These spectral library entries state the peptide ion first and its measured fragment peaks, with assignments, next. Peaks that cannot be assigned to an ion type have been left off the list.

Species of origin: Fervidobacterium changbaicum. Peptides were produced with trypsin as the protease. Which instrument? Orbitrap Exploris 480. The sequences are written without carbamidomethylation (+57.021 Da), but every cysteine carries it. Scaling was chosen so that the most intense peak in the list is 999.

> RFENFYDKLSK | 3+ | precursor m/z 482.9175
(120.081,999) Imm-F; (129.102,457) y1-H2O; (130.086,126) y1-NH3; (136.076,672) Imm-Y; (147.113,173) y1; (216.135,38) y2-H2O; (229.652,22) y4-NH3^2+; (234.145,126) y2; (238.166,26) y4^2+; (244.130,88) internal DK;
(276.182,24) a2; (304.176,96) b2; (329.219,29) y3-H2O; (347.228,96) y3; (357.211,43) internal DKL; (377.210,31) y6^2+; (407.193,48) internal YDK; (433.219,214) b3; (475.321,67) y4; (519.270,44) a4;
(530.241,48) b4-NH3; (547.262,562) b4; (572.342,36) y5-H2O; (590.352,201) y5; (607.303,29) b9^2+; (642.308,20) b10-NH3^2+; (666.335,174) a5; (677.307,30) b5-NH3; (694.331,220) b5; (753.413,128) y6;
(857.396,39) b6; (900.475,23) y7; (955.394,34) b7-NH3; (972.429,77) b7
Conf.: 99%

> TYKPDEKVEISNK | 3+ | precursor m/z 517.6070
(129.102,999) y1-H2O; (130.086,63) y1-NH3; (136.075,154) Imm-Y; (147.113,105) y1; (183.113,20) internal IS-H2O; (185.091,19) internal PD-CO; (201.124,27) internal IS; (213.086,50) internal PD; (226.157,18) internal KP; (229.118,36) internal VE;
(237.123,420) a2; (244.130,30) y2-NH3; (261.156,71) y2; (265.118,41) b2; (292.165,40) internal YK; (341.180,22) internal KPD; (342.128,53) internal PDE; (348.187,99) y3; (409.239,18) y7^2+; (429.570,16) y11^3+;
(461.271,81) y4; (464.759,46) y8-H2O^2+; (470.226,48) internal KPDE; (473.763,22) y8^2+; (531.279,49) y9^2+; (569.292,37) internal PDEKV; (571.291,42) y10-NH3^2+; (579.801,209) y10^2+; (590.312,121) y5; (605.293,27) b5;
(635.338,33) y11-NH3^2+; (643.851,86) y11^2+; (689.385,133) y6; (698.332,38) internal PDEKVE; (734.333,22) b6; (946.520,25) y8; (1061.537,32) y9; (1158.602,38) y10
Conf.: 99%